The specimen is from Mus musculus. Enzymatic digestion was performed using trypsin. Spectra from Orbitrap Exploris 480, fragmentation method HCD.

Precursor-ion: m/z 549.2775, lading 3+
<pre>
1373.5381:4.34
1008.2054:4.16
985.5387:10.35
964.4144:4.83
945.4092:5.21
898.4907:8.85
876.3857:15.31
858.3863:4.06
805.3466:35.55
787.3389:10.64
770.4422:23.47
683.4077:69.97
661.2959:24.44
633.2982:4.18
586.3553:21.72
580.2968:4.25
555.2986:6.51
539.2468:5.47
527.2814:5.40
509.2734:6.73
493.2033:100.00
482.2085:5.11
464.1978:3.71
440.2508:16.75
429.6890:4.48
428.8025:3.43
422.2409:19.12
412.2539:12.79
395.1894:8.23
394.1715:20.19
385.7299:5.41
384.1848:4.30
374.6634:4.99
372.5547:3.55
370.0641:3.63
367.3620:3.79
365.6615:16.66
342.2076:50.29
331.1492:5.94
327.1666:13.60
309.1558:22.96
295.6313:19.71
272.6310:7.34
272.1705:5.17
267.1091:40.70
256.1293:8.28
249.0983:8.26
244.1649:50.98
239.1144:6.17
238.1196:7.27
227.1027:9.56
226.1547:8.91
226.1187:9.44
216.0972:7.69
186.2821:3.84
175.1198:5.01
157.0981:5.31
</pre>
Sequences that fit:
#1 HEPEPASGASPGATIPK, probability 99%
Molecular formula: C71H112N20O25 | Calculated mass: 1644.8107 Da | Precursor error: -0.0 ppm | Species: Mus musculus | Order not shown by the fragments: H1-E2, P3-E4, G12-I15, P16-K17
Fragment assignments:
<pre>
1373.5381:4.34 = ?
1008.2054:4.16 = ?
985.5387:10.35 = y11
964.4144:4.83 = ?
945.4092:5.21 = b10-H2O
898.4907:8.85 = y10
876.3857:15.31 = b9
858.3863:4.06 = b9-H2O
805.3466:35.55 = b8
787.3389:10.64 = b8-H2O
770.4422:23.47 = y8
683.4077:69.97 = y7
661.2959:24.44 = b6
633.2982:4.18 = a6
586.3553:21.72 = y6
580.2968:4.25 = ?
555.2986:6.51 = ?
539.2468:5.47 = PEPASG internal
527.2814:5.40 = ?
509.2734:6.73 = ?
493.2033:100.00 = b4
482.2085:5.11 = b10^2
464.1978:3.71 = ?
440.2508:16.75 = PGATI internal
429.6890:4.48 = b9-H2O^2
428.8025:3.43 = ?
422.2409:19.12 = ?
412.2539:12.79 = ?
395.1894:8.23 = PEPA internal
394.1715:20.19 = b8-H2O^2
385.7299:5.41 = y8^2
384.1848:4.30 = PASGA internal
374.6634:4.99 = b7^2
372.5547:3.55 = ?
370.0641:3.63 = ?
367.3620:3.79 = ?
365.6615:16.66 = b7-H2O^2
342.2076:50.29 = y7^2
331.1492:5.94 = b6^2
327.1666:13.60 = PGAT internal
309.1558:22.96 = ?
295.6313:19.71 = b5^2
272.6310:7.34 = ?
272.1705:5.17 = ?
267.1091:40.70 = b2
256.1293:8.28 = PAS internal
249.0983:8.26 = b2-H2O
244.1649:50.98 = y2
239.1144:6.17 = a2
238.1196:7.27 = PAS-H2O internal
227.1027:9.56 = EP internal
226.1547:8.91 = y2-H2O
226.1187:9.44 = PGA internal
216.0972:7.69 = ASG internal
186.2821:3.84 = ?
175.1198:5.01 = ?
157.0981:5.31 = ?
</pre>